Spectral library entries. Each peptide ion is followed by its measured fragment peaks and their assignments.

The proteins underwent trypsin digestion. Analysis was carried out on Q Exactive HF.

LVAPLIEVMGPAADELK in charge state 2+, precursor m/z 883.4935
120.080 (0.104)
129.102 (0.158) = y1-H2O
130.086 (0.092) = y1-NH3
136.075 (0.063)
141.102 (0.117) = AP-CO internal
147.113 (0.185) = y1
157.132 (0.054)
159.091 (0.067)
169.097 (0.257) = AP internal
175.119 (0.099)
183.148 (0.468) = PL-CO internal
185.128 (0.060)
185.164 (0.273) = a2
195.112 (0.072)
199.180 (0.056)
208.070 (0.055)
211.143 (0.736) = PL internal
213.159 (0.542) = b2
217.133 (0.058)
223.107 (0.123)
224.040 (0.171)
226.119 (0.057) = GPA internal
243.133 (0.063) = IE internal
246.182 (0.083)
256.130 (0.066)
260.197 (0.117) = y2
270.787 (0.054)
282.180 (0.301) = APL internal
284.197 (0.121) = b3
324.228 (0.333) = PLI internal
339.200 (0.092)
342.204 (0.089) = IEV internal
367.273 (0.100)
371.226 (0.065) = y3-H2O
381.244 (0.055) = b4
395.264 (0.135) = APLI internal
411.203 (0.075)
425.277 (0.083)
426.220 (0.073)
453.270 (0.448) = PLIE internal
466.340 (0.056) = a5
479.227 (0.099)
494.328 (0.088) = b5
504.265 (0.111) = y4
552.338 (0.242) = PLIEV internal
575.301 (0.131) = y5
623.382 (0.120)
654.300 (0.087)
683.367 (0.077)
736.443 (0.063)
741.892 (0.157) = y14++
743.395 (0.439) = y7
744.389 (0.106)
800.412 (1.000) = y8
931.453 (0.789) = y9
1030.526 (0.430) = y10
1031.512 (0.126)
1141.557 (0.084) = y11-H2O
1159.561 (0.722) = y11
1227.566 (0.082)
1272.649 (0.365) = y12
1385.727 (0.111) = y13
1482.766 (0.219) = y14
1553.837 (0.070) = y15
Confidence in the match: 99%

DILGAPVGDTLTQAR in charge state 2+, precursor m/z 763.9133
101.071 (0.045) = Imm-Q
110.071 (0.068)
120.080 (0.133)
129.102 (0.098)
136.075 (0.107)
147.112 (0.057)
159.091 (0.090)
169.133 (0.181) = PV-CO internal
171.112 (0.108) = LG internal
175.118 (0.152) = y1
178.052 (0.048)
183.148 (0.033)
191.117 (0.035)
192.068 (0.085)
197.128 (0.121) = PV internal
199.180 (0.061) = IL-CO internal
201.122 (0.336) = a2
210.024 (0.085)
211.143 (0.035)
219.111 (0.077)
224.040 (0.244)
226.118 (0.040) = GAP internal
227.138 (0.036)
227.174 (0.049) = IL internal
229.117 (0.261) = b2
242.149 (0.068) = LGA internal
244.092 (0.049)
246.154 (0.032) = y2
255.132 (0.068)
286.141 (0.038)
294.179 (0.061)
312.190 (0.096)
329.181 (0.083)
342.199 (0.058) = b3
357.176 (0.164)
369.095 (0.046)
369.176 (0.034) = PVGD internal
383.229 (0.051)
399.225 (0.183) = b4
442.266 (0.108) = a5
470.261 (0.035) = b5
475.261 (0.048) = y4
529.284 (0.230) = y10++
538.297 (0.038)
569.290 (0.037)
597.854 (0.084)
626.405 (0.064)
654.380 (0.036)
689.392 (0.193) = y6
745.374 (0.050)
746.368 (0.040)
787.437 (0.040)
804.413 (0.045) = y7
861.440 (0.308) = y8
914.419 (0.032)
960.505 (0.103) = y9
1039.540 (0.041) = y10-H2O
1040.528 (0.043) = y10-NH3
1057.559 (1.000) = y10
1128.604 (0.057) = y11
1129.591 (0.030)
1185.621 (0.254) = y12
1194.678 (0.032)
1298.692 (0.039) = y13
Confidence in the match: 99%

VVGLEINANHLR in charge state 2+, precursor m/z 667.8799
102.055 (0.148) = Imm-E
110.071 (0.115) = Imm-H
120.080 (0.109)
129.102 (0.516)
136.075 (0.158)
143.117 (0.313) = GL-CO internal
147.112 (0.093)
149.044 (0.092)
167.055 (0.096)
171.113 (0.255) = GL internal
171.149 (1.000) = a2
175.118 (0.398) = y1
183.112 (0.175)
186.122 (0.148)
192.068 (0.102)
197.128 (0.091)
199.143 (0.381) = b2
201.122 (0.256)
210.025 (0.141)
210.937 (0.118)
215.138 (0.351) = LE-CO internal
217.081 (0.086)
224.041 (0.166)
229.117 (0.219)
243.133 (0.469) = LE internal
256.164 (0.574) = b3
285.008 (0.100)
288.201 (0.124) = y2
297.119 (0.108)
300.155 (0.266) = GLE internal
314.170 (0.203)
315.129 (0.136)
332.108 (0.086)
338.181 (0.768)
341.254 (0.170)
355.069 (0.148)
359.027 (0.801)
399.224 (0.130) = VGLE internal
419.235 (0.086) = y7++
483.757 (0.105) = y8++
520.311 (0.345)
539.304 (0.152) = y4
540.299 (0.093) = y9++
568.810 (0.187) = y10++
582.251 (0.131)
610.339 (0.268) = y5
618.349 (0.117) = y11++
681.321 (0.148)
707.349 (0.086) = y6-NH3
724.383 (0.755) = y6
733.397 (0.207)
734.399 (0.344)
812.359 (0.171)
837.466 (0.625) = y7
919.517 (0.187)
921.421 (0.142)
927.385 (0.127)
949.478 (0.088) = y8-NH3
966.507 (0.712) = y8
1079.587 (0.086) = y9
1091.532 (0.115)
1119.586 (0.115) = y10-NH3
1136.613 (0.972) = y10
1252.514 (0.120)
Confidence in the match: 99%

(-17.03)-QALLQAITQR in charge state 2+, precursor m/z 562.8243
101.071 (0.166) = Imm-Q
103.075 (0.131)
104.017 (0.106)
110.071 (0.103)
112.087 (0.098) = Imm-R-NH3
120.080 (0.371)
125.311 (0.087)
129.102 (0.184)
131.117 (0.090)
133.086 (0.611)
136.075 (0.399)
143.117 (0.272)
147.101 (0.220)
147.113 (0.197)
149.044 (0.140)
167.055 (0.212)
169.133 (0.382)
171.112 (0.184)
175.118 (0.468) = y1
177.112 (0.137)
183.149 (0.187)
192.068 (0.123)
197.128 (0.219)
199.179 (0.131)
200.102 (0.086)
211.144 (0.219)
224.040 (0.325)
229.117 (0.150)
242.149 (0.217)
279.097 (0.151)
283.143 (0.194)
288.124 (0.087)
288.202 (0.153)
296.160 (0.191) = b3
300.157 (0.167)
303.177 (0.107) = y2
310.212 (0.093)
326.170 (0.176)
349.699 (0.219) = y6-H2O++
350.242 (0.179)
351.245 (0.251)
381.247 (0.198) = a4
387.197 (0.107) = y3-NH3
392.184 (0.143)
404.224 (0.537) = y3
409.243 (0.197) = b4
425.239 (0.144)
474.246 (0.405)
475.003 (0.219)
493.011 (0.099)
506.291 (0.089)
517.308 (0.326) = y4
534.040 (0.103)
587.336 (0.240)
588.345 (1.000) = y5
608.327 (0.106)
609.330 (0.143)
686.398 (0.344)
699.375 (0.278) = y6-NH3
710.367 (0.112)
716.399 (0.696) = y6
815.445 (0.825)
829.481 (0.100) = y7
914.506 (0.406)
Confidence in the match: 99%

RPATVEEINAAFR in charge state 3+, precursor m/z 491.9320
101.071 (0.039)
102.055 (0.133) = Imm-E
104.016 (0.054)
110.071 (0.083)
120.080 (0.250) = Imm-F
129.065 (0.054)
129.102 (0.152)
130.064 (0.047)
130.086 (0.057)
136.075 (0.143)
147.112 (0.094)
158.092 (0.092) = y1-NH3
159.091 (0.503)
162.057 (0.043)
167.018 (0.051)
169.060 (0.051)
175.118 (0.403) = y1
187.070 (0.084)
187.086 (0.046)
192.068 (0.054)
196.144 (0.231)
197.128 (0.176)
210.024 (0.060)
214.154 (0.231)
215.138 (0.039)
218.149 (0.078)
219.149 (0.046)
224.040 (1.000)
224.138 (0.169)
226.035 (0.448)
242.149 (0.064)
274.117 (0.044)
289.160 (0.072)
305.159 (0.054) = y2-NH3
312.176 (0.039)
322.185 (0.052) = y2
362.668 (0.043)
369.198 (0.355)
371.183 (0.040)
393.224 (0.121) = y3
408.233 (0.040) = b4-H2O
415.196 (0.048)
420.991 (0.045)
426.244 (0.107) = b4
448.181 (0.038)
452.223 (0.251)
464.261 (0.176) = y4
474.231 (0.098)
482.747 (0.188)
497.320 (0.080) = a5
525.312 (0.161) = b5
551.292 (0.139)
555.277 (0.434)
561.276 (0.090) = y5-NH3
578.303 (0.425) = y5
626.356 (0.042) = a6
654.355 (0.211) = b6
691.388 (0.062) = y6
698.362 (0.236)
741.355 (0.534)
755.402 (0.137) = a7
783.396 (0.376) = b7
820.426 (0.046) = y7
854.436 (0.056)
Confidence in the match: 99%

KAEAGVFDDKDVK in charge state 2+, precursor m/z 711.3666
101.107 (0.047) = a1
110.071 (0.037)
120.081 (0.037) = Imm-F
129.102 (1.000) = y1-H2O
130.086 (0.086) = y1-NH3
147.112 (0.190) = y1
155.118 (0.053)
175.119 (0.035)
182.129 (0.047) = b2-H2O
183.112 (0.054) = b2-NH3
200.139 (0.111) = b2
201.123 (0.056)
211.144 (0.038)
216.134 (0.056) = DK-CO internal
226.118 (0.036)
228.170 (0.035) = y2-H2O
244.130 (0.048) = DK internal
246.181 (0.379) = y2
279.083 (0.041)
311.171 (0.104) = b3-H2O
329.181 (0.109) = b3
361.206 (0.093) = y3
400.219 (0.107) = b4
405.237 (0.039)
405.737 (0.043)
489.304 (0.148) = y4
528.316 (0.042) = a6
556.309 (0.117) = b6
562.287 (0.033)
579.775 (0.053) = b11-H2O++
588.781 (0.189) = b11++
604.327 (0.115) = y5
621.251 (0.039)
624.317 (0.056)
638.315 (0.047) = b12++
647.324 (0.044) = y12++
702.358 (0.097) = p-H2O++
719.356 (0.070) = y6
720.322 (0.053)
777.345 (0.041)
799.403 (0.078)
818.407 (0.065) = b8
846.391 (0.039)
847.394 (0.047)
848.395 (0.095)
866.421 (0.181) = y7
876.407 (0.045)
898.472 (0.040)
933.432 (0.114) = b9
947.445 (0.036)
965.491 (0.038) = y8
977.415 (0.045)
1022.509 (0.197) = y9
1048.450 (0.045)
1061.525 (0.044) = b10
1076.501 (0.033)
1093.548 (0.155) = y10
1108.607 (0.200)
1158.542 (0.043) = b11-H2O
1176.548 (0.158) = b11
1204.577 (0.046) = y11-H2O
1222.596 (0.104) = y11
1275.629 (0.042) = b12
1293.630 (0.171) = y12
Confidence in the match: 99%